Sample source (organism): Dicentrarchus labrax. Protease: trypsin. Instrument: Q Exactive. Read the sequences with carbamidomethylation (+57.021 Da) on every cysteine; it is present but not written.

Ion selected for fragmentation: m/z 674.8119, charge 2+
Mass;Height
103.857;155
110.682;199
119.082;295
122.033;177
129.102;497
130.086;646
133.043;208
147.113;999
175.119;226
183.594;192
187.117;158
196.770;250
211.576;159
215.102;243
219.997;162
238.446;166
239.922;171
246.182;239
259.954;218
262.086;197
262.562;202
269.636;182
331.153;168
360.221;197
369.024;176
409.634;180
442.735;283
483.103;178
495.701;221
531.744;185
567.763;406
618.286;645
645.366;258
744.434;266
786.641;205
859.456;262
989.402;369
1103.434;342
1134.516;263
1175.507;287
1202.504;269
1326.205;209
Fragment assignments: 147.113 [y1+ +K], 246.182 [y2+ +V], 360.221 [y3+ +N], 645.366 [y5+ +RE], 744.434 [y6+ +V], 859.456 [y7+ +D], 1134.516 [y9+ +CD], 567.763 [y9++], 618.286 [y10++ +T], 215.102 [b2+ +[Acetyl]-AT], 989.402 [b8+], 1103.434 [b9+ +N], 1202.504 [b10+ +V], 129.102 [y1-H2O+], 130.086 [y1-NH3+], 262.086 [int. TC], 133.043 [imm. C(cam)]
Putative peptide: [Acetyl]-ATCDDVRENVK (very strong)
Modified residues: acetylation on the N-terminus | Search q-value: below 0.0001 | Protein's organism: Dicentrarchus labrax | Precursor neutral mass: 1347.609 Da | Residues the ladder does not order: C3-D4, R7-E8